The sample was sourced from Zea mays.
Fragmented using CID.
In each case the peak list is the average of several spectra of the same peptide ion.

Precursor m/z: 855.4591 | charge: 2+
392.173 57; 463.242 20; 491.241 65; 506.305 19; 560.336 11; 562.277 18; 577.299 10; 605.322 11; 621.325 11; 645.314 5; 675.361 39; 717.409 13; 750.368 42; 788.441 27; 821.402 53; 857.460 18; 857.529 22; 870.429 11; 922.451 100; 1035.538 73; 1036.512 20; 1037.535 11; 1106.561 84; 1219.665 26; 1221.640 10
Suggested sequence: LDYVLALTAEN[+0.9840]FLAR, 99%
Explained intensity: 79%; Residues the ladder does not order: L1-Y3, F12-R15
Identified fragments:
m/z 392.173: b3
m/z 463.242: a4
m/z 491.241: b4
m/z 506.305: y4
m/z 621.325: y5
m/z 675.361: b6
m/z 750.368: y6
m/z 788.441: b7
m/z 821.402: y7
m/z 922.451: y8
m/z 1035.538: y9
m/z 1106.561: y10
m/z 1219.665: y11